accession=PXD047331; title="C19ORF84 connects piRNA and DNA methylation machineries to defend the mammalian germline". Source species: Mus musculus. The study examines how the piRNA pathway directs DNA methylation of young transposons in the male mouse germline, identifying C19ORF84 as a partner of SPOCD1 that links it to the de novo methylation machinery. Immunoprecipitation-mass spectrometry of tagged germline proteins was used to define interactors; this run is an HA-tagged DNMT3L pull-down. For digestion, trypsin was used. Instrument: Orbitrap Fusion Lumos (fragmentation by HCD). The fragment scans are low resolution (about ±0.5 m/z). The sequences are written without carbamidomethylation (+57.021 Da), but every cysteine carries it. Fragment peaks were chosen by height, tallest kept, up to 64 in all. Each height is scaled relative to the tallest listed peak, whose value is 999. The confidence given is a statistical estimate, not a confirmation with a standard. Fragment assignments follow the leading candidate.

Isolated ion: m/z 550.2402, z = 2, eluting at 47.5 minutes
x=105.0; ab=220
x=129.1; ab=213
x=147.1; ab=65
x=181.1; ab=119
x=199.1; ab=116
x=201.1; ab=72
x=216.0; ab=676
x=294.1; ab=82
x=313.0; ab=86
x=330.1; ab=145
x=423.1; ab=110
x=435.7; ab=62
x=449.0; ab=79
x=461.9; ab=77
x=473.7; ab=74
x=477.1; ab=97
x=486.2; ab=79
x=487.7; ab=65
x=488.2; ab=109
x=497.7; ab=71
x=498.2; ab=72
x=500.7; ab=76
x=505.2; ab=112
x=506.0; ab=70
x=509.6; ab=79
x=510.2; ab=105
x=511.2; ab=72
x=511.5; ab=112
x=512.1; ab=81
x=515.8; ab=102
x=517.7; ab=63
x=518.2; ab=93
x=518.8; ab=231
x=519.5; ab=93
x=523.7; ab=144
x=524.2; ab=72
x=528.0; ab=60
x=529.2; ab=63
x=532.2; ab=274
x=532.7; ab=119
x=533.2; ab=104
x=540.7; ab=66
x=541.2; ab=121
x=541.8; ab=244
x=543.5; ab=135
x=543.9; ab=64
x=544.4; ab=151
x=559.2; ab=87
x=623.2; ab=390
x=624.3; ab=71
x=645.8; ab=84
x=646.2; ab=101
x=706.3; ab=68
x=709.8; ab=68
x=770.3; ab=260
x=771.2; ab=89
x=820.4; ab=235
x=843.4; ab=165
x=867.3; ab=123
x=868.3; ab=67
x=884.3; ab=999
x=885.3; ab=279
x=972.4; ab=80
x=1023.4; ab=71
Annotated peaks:
129.1,y1-H2O
147.1,y1
199.1,b2-NH3
216.0,b2
294.1,y2
313.0,b3-NH3
330.1,b3
423.1,y3
477.1,b4
497.7,y8-H2O²⁺
541.2,parent-H2O²⁺
623.2,y5
624.3,y5 13C
770.3,y6
771.2,y6 13C
867.3,y7-NH3
868.3,y7-NH3 13C
884.3,y7
885.3,y7 13C
Potential peptides:
* SQNFAEEM[+15.9949]K (confidence 99%)
Chemical formula: C45H70N12O18S
Calculated mass: 1098.4652 Da
Precursor mass error: +0.6 ppm
Bonds covered: 6 of 8
Measured neutral mass: 1098.466 Da
Residues the ladder does not order: S1-Q2, A5-E6